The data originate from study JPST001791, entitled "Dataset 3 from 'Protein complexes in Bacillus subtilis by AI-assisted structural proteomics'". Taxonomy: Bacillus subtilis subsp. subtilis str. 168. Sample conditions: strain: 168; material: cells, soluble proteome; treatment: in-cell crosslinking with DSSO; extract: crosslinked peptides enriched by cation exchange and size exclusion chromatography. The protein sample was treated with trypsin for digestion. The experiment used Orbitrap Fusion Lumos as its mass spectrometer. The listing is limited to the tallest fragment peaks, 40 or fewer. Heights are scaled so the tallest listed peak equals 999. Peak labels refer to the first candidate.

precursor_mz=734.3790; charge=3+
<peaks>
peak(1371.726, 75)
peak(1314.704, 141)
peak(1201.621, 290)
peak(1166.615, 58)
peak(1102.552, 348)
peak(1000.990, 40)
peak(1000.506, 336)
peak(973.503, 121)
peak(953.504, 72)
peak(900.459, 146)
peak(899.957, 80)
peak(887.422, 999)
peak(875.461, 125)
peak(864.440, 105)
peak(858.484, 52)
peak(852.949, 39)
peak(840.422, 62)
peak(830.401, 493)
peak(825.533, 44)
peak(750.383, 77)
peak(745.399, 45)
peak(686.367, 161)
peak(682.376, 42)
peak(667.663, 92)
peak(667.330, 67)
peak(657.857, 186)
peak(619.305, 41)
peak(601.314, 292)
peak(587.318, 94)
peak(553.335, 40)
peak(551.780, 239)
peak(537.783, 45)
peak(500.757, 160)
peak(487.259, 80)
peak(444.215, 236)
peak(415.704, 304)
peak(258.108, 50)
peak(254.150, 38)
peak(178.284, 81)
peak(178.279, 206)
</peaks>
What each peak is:
* 415.704 = y7++
* 444.215 = y8++
* 487.259 = b9++
* 500.757 = y9++
* 551.780 = b10++
* 601.314 = b11++
* 619.305 = y5+
* 657.857 = b12++
* 686.367 = b13++
* 745.399 = b7+
* 830.401 = y7+
* 840.422 = b16-H2O++
* 858.484 = b8+
* 887.422 = y8+
* 973.503 = b9+
* 1000.506 = y9+
* 1102.552 = b10+
* 1201.621 = b11+
* 1314.704 = b12+
* 1371.726 = b13+
Suggested sequence: AGALREFLDEVLGPNDDITR
Est. probability: 90%
Modifications: none
Calculated mass: 2200.1124 Da
Intensity explained: 75%
Cleavages seen: 8 of 19
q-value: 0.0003
From protein: L-threonine dehydratase biosynthetic IlvA (ilvA, P37946)
Taxon: Bacillus subtilis
Precursor neutral mass: 2200.115 Da
Residues the ladder does not order: A1-F7, P14-N15, D16-R20